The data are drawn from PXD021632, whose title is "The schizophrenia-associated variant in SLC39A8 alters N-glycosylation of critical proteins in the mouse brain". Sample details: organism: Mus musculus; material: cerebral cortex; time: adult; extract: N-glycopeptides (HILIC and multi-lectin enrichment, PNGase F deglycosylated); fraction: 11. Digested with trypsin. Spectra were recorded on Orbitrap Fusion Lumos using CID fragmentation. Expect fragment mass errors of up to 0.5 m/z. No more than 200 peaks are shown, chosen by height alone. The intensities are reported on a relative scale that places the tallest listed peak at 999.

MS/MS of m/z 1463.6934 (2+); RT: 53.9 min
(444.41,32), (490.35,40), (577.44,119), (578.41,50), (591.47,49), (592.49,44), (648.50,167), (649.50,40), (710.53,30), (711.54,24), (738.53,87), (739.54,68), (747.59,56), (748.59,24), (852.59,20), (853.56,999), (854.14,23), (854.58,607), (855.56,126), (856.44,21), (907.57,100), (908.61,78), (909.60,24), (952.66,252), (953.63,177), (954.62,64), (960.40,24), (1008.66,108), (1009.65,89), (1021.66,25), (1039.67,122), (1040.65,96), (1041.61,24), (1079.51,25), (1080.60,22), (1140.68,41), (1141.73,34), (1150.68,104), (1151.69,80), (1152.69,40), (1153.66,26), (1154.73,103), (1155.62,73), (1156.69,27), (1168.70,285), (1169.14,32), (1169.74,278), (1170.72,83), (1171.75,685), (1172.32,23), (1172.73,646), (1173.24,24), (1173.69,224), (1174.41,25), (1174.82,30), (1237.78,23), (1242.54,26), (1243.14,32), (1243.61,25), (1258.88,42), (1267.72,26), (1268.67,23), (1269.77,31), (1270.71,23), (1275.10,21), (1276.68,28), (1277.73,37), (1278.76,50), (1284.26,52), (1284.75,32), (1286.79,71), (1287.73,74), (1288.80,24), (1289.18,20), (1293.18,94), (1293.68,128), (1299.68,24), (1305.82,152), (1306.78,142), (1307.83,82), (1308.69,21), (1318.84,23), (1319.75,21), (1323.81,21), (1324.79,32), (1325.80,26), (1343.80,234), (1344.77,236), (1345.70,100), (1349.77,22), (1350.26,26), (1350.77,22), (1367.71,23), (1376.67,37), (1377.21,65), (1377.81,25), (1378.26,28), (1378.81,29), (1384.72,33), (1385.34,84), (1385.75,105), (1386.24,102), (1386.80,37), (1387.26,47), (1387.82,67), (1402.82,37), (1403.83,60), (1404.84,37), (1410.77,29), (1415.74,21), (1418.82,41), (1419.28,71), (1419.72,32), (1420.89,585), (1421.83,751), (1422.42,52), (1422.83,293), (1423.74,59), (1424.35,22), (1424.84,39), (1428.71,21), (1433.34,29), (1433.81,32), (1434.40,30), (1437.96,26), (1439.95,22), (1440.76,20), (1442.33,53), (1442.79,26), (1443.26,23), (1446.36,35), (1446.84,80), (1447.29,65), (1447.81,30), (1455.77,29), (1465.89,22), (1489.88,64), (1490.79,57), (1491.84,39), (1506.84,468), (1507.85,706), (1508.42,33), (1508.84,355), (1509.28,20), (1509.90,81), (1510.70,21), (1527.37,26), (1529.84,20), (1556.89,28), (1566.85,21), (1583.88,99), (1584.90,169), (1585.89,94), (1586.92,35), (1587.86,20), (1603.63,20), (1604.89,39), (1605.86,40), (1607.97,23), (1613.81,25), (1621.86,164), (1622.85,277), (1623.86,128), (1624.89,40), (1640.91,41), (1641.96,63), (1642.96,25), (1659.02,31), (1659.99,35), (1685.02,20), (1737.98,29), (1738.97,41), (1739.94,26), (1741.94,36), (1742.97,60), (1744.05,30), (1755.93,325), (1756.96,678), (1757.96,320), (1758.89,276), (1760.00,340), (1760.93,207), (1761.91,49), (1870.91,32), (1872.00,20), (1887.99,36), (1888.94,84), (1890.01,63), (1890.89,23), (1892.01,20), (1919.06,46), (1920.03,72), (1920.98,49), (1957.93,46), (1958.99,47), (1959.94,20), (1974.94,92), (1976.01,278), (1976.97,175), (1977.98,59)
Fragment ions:
490.35,y2 +NK(+229.16)
577.44,y3 +S
648.50,y4 +A
747.59,y5 +V
907.57,y6 +C(+57.02)
1008.66,y7 +T
1171.75,y8 +Y
1286.79,y9 +N(+0.98)
1343.80,y10 +G
1506.84,y11 +Y
1621.86,y12 +D
1758.89,y13 +H
1887.99,y14 +E
1974.94,y15 +S
444.41,b2 +(+229.16)-LT
591.47,b3 +F
738.53,b4 +F
853.56,b5 +N(+0.98)
952.66,b6 +V
1039.67,b7 +S
1168.70,b8 +E
1305.82,b9 +H
1420.89,b10 +D
1583.88,b11 +Y
1640.91,b12 +G
1755.93,b13 +N(+0.98)
1919.06,b14 +Y
1154.73,y8-NH3
1870.91,y14-NH3
1957.93,y15-NH3
1021.66,b7-H2O
1150.68,b8-H2O
1287.73,b9-H2O
1402.82,b10-H2O
1403.83,b10-NH3
1566.85,b11-NH3
1622.85,b12-H2O
1737.98,b13-H2O
1738.97,b13-NH3
710.53,a4
1140.68,a8
578.41,y3 iso1
649.50,y4 iso1
748.59,y5 iso1
953.63,b6 iso1
1040.65,b7 iso1
1155.62,y8-NH3 iso1
1306.78,b9 iso1
1344.77,y10 iso1
1404.84,b10-NH3 iso1
1739.94,b13-NH3 iso1
1760.00,y13 iso1
1872.00,y14-NH3 iso1
1958.99,y15-NH3 iso1
Hits:
1) (+229.16)-LTFFN(+0.98)VSEHDYGN(+0.98)YTC(+57.02)VASNK(+229.16) - 95%
Monoisotopic mass: 2925.3897 Da; Precursor error: -6.0 ppm; Explained intensity: 42%; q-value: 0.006; Neutral mass: 2925.372 Da